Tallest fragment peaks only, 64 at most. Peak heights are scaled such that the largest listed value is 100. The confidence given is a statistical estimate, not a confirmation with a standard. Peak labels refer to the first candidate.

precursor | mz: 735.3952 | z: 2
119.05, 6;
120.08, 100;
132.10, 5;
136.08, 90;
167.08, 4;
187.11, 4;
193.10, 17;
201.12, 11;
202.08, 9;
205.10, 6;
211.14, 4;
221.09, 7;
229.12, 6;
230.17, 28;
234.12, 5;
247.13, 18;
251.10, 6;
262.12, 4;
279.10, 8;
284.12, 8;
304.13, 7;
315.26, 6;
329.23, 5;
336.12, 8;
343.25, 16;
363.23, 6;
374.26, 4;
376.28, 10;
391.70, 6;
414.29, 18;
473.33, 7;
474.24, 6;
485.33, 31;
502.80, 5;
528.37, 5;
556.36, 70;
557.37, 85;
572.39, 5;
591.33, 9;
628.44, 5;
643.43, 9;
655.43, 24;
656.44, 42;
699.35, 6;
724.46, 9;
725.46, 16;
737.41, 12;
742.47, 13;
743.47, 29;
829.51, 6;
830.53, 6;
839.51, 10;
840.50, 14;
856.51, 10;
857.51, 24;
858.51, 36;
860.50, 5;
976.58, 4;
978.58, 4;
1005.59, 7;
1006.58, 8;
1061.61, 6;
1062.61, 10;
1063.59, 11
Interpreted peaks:
120.08,imm(F)
132.10,y(1)
136.08,imm(Y)
187.11,VS internal
193.10,GY-CO internal
202.08,SN internal
205.10,FG internal
221.09,GY internal
229.12,y(2)-H2O
230.17,tag ion
234.12,NF-CO internal
247.13,y(2)
251.10,YD-CO internal
262.12,NF internal
279.10,YD internal
315.26,a(1)
336.12,GYD internal
343.25,b(1)
414.29,b(2)
485.33,b(3)
528.37,a(4)
556.36,b(4)
655.43,b(5)
724.46,b(6)-H2O
742.47,b(6)
856.51,b(7)
Call: [+229.1629]-LAAAVSNFGYDL
Confidence: near certain
Not ruled out: n/a
Monoisotopic mass: 1468.7765 Da; Error: -0.4 ppm; Intensity explained: 53%; Cleavages seen: 9 of 11; Observed mass: 1468.776 Da; Cleavage: one end was not made by the enzyme; Order not shown by the fragments: F8-Y10

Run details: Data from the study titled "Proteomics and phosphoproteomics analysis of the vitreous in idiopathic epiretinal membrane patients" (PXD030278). Organism: Homo sapiens. Sample conditions: material: vitreous humor. Proteolysis: trypsin. How were the spectra acquired? On Orbitrap Exploris 480, using HCD.